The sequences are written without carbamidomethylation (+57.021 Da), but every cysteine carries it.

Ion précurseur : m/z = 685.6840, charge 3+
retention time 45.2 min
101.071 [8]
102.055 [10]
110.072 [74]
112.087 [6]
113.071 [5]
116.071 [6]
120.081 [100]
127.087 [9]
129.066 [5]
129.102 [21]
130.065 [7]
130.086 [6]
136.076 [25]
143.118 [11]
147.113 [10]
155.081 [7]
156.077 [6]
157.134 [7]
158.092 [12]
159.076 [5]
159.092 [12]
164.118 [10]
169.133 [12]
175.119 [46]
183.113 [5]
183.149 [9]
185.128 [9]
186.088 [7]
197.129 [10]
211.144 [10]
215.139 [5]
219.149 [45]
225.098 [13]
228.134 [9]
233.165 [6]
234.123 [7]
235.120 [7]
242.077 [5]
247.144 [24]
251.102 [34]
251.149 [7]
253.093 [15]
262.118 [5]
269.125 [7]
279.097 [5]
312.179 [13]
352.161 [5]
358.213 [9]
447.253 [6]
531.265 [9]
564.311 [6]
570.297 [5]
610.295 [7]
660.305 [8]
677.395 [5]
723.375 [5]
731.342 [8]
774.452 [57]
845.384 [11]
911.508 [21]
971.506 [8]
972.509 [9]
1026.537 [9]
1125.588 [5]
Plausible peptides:
- ASSNLHLLGFGINAENNQR (confidence 99%)
Modifications: none; Molecular formula: C87H139N29O29; Calculated monoisotopic mass: 2054.0293 Da; Bonds covered: 8 of 18; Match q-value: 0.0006; Measured neutral mass: 2054.030 Da; Stretches of unproven order: A1-S2, S3-H6, L8-I12, N16-Q18
Peak identities: 120.08 is F immonium, 110.07 is H immonium, 175.12 is y(1), 158.09 is y(1)-NH3, 845.38 is y(7), 102.06 is E immonium, 531.27 is y(4), 101.07 is Q immonium, 660.31 is y(5), 731.34 is y(6), 610.30 is b(6), 112.09 is R-NH3 immonium, 262.12 is int. GFG, 159.08 is b(2), 723.38 is b(7)
Another precursor seems to contribute: VFVDHPLFLER/2 at m/z 686.38, with 247.14 is b(2), 564.31 is y(4), 677.40 is y(5), 774.45 is y(6), 911.51 is y(7), 1026.54 is y(8)

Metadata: Enzyme: trypsin. Peptide fragmentation: HCD.